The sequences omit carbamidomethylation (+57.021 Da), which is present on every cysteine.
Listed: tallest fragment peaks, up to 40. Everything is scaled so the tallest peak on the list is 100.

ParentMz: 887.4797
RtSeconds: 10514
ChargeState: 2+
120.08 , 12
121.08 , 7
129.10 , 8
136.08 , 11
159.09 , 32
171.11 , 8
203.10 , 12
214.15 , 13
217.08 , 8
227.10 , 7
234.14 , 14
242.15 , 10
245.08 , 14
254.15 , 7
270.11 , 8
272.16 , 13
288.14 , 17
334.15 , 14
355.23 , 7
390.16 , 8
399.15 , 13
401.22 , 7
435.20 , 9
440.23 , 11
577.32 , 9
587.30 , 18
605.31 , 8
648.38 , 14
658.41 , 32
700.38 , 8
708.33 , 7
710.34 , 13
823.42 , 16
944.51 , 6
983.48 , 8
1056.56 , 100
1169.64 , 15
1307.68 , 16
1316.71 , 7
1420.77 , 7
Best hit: GLTWFIPGEDPTLISK
Confidence: 90%
Molecular formula: C84H128N18O24
Matched intensity: 69%
Bond coverage: 7 of 15
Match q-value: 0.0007
From protein: AAA+ ATPase domain-containing protein (LOC112289611, A0A2K1JRS8)
Taxon: Physcomitrium patens
Measured neutral mass: 1772.945 Da
Ion assignments:
F immonium	120.08
y1-H2O	129.10
W immonium	159.09
b2	171.11
int(ED-CO)	217.08
y2	234.14
int(ED)	245.08
b3-H2O	254.15
b3	272.16
int(TW)	288.14
int(WF)	334.15
int(PGED)	399.15
int(LTW)	401.22
int(TWF)	435.20
b4-H2O	440.23
a5	577.32
b5-H2O	587.30
b5	605.31
y6	658.41
b6-H2O	700.38
y10	1056.56
y11	1169.64
y12	1316.71

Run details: The sample derives from Physcomitrium patens. The sample: material: protonema; treatment: low light; mixed genotypes: wild type background (plastid roGFP2 sensor line) and gr1 knockout. Protein cleavage by trypsin. How were the spectra acquired? On Q Exactive, using HCD.